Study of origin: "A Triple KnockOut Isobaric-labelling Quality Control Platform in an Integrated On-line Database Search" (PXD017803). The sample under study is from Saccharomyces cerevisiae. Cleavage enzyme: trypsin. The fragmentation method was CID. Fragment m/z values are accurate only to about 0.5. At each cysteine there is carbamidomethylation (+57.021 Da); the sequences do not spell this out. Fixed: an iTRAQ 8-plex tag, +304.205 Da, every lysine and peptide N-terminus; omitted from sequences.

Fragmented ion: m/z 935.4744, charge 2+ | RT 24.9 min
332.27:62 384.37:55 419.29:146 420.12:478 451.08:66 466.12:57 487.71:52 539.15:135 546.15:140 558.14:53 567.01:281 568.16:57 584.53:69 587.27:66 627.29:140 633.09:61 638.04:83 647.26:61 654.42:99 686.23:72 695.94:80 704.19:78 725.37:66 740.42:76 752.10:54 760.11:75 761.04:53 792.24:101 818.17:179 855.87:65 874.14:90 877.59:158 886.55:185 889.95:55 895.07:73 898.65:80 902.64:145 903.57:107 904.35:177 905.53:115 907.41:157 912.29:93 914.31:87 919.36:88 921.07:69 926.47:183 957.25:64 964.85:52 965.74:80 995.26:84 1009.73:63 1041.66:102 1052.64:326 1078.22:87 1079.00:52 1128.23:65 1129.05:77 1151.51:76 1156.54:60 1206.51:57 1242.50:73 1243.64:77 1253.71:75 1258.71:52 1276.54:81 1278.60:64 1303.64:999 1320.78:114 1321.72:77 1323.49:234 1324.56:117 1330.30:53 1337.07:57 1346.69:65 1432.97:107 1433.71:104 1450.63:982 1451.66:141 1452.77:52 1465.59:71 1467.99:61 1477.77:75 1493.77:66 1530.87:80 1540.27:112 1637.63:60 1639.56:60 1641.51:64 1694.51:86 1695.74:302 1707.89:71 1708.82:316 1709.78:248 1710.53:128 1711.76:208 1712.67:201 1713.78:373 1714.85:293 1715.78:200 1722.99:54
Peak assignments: y6 647.26; y7 704.19; y8 818.17; y10 1078.22; y12 1303.64; y13 1450.63; b1 420.12; b2 567.01; b4 792.24; b6 1052.64; b13 1695.74; y7-H2O 686.23; a2 539.15; parent-H2O++ 926.47; b2 iso1 568.16; y13 iso1 1451.66
Leading candidate: DFPQLFNGGQATDR
Posterior probability: 99%
Lower-ranked matches: none
PTMs: only the fixed ones; Molecular formula: C75[13C]7H124N23[15N]O26; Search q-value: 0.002; From protein: Dolichyl-diphosphooligosaccharide--protein glycosyltransferase subunit STT3 (STT3, P39007); Protein positions: 636-649; Species: Saccharomyces cerevisiae; Order not fixed by the main ion series: P3-Q4, L5-F6, G9-D13